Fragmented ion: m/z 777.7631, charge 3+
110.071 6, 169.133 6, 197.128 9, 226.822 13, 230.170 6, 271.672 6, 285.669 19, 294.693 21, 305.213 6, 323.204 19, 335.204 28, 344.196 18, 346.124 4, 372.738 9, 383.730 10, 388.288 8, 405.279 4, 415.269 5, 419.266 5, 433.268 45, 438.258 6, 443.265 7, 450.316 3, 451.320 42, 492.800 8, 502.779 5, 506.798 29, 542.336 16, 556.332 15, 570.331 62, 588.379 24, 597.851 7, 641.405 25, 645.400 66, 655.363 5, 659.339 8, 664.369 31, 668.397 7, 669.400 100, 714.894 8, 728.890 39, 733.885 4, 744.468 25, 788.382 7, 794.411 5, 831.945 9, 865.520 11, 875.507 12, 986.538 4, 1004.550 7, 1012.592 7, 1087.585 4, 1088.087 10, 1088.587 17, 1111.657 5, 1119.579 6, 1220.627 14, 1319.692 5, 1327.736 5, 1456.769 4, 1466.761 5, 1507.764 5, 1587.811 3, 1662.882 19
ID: (+304.21)-QHVPVFVTDEMVGHK(+304.21)
Conf.: 0.99
Molecular formula: C93[13C]14H169N23[15N]4O28S | Calculated monoisotopic mass: 2330.2702 Da | Matched intensity: 83% | Bonds covered: 13 of 14 | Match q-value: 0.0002 | Neutral mass: 2330.267 Da
Interpreted peaks:
110.071 6 = immonium H, 169.133 6 = int. VP-CO, 197.128 9 = int. VP, 226.822 13 = ?, 230.170 6 = ?, 271.672 6 = ?, 285.669 19 = b2(2+), 294.693 21 = y2(2+), 305.213 6 = intact tag, 323.204 19 = y3(2+), 335.204 28 = b3(2+), 344.196 18 = int. PVF, 346.124 4 = int. TDE, 372.738 9 = y4(2+), 383.730 10 = b4(2+), 388.288 8 = ?, 405.279 4 = a1, 415.269 5 = ?, 419.266 5 = ?, 433.268 45 = ?, 438.258 6 = y5(2+), 443.265 7 = int. VPVF, 450.316 3 = ?, 451.320 42 = y1, 492.800 8 = ?, 502.779 5 = y6(2+), 506.798 29 = b6(2+), 542.336 16 = a2, 556.332 15 = b7(2+), 570.331 62 = b2, 588.379 24 = y2, 597.851 7 = b8-H2O(2+), 641.405 25 = a3, 645.400 66 = y3, 655.363 5 = b9-H2O(2+), 659.339 8 = int. PVFVTD, 664.369 31 = b9(2+), 668.397 7 = ?, 669.400 100 = b3, 714.894 8 = ?, 728.890 39 = b10(2+), 733.885 4 = y10(2+), 744.468 25 = y4, 788.382 7 = ?, 794.411 5 = b11(2+), 831.945 9 = y12(2+), 865.520 11 = b5, 875.507 12 = y5, 986.538 4 = y6-H2O, 1004.550 7 = y6, 1012.592 7 = b6, 1087.585 4 = ?, 1088.087 10 = ?, 1088.587 17 = ?, 1111.657 5 = b7, 1119.579 6 = y7, 1220.627 14 = y8, 1319.692 5 = y9, 1327.736 5 = b9, 1456.769 4 = b10, 1466.761 5 = y10, 1507.764 5 = ?, 1587.811 3 = b11, 1662.882 19 = y12

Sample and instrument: Enzymatic digestion was performed using trypsin. Instrument for these spectra: Orbitrap Fusion Lumos.